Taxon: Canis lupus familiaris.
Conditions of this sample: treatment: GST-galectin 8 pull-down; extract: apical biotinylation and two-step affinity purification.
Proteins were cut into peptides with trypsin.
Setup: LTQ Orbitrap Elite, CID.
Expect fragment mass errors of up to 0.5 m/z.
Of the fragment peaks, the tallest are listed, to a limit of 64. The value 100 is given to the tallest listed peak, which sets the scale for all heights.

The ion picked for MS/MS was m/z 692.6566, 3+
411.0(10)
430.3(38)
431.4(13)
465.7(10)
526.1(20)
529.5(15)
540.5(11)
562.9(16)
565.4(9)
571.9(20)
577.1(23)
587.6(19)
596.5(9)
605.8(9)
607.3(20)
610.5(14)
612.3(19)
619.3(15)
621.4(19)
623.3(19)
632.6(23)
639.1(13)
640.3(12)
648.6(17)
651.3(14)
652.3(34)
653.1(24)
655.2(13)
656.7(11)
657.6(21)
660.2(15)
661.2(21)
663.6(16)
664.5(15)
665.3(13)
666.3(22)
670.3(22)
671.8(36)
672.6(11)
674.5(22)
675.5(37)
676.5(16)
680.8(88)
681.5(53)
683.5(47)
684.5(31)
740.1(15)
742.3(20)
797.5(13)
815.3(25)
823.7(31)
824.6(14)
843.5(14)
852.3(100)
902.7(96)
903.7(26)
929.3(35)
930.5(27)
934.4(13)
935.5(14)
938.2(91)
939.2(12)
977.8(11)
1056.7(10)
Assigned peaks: 852.3 is y16^2, 902.7 is y17^2, 938.2 is y18^2, 430.3 is y4, 823.7 is y15^2, 571.9 is y11^2, 529.5 is y5, 431.4 is y4 iso1, 934.4 is b9
Top hit: NSATGYRPSPDGPC[Carbamidomethyl]SVPSAR
Estimated probability: 99%
Modifications: carbamidomethylation on C14 | Chemical formula: C85H134N28O31S | Calculated mass: 2074.9491 Da | Share of listed intensity explained: 27% | Bond coverage: 7 of 19 | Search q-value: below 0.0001 | Protein match: Leucyl-cystinyl aminopeptidase (LNPEP, A0A8C0NNI0) | Position in protein: 101-120 | Taxon: Canis lupus | Observed mass: 2074.948 Da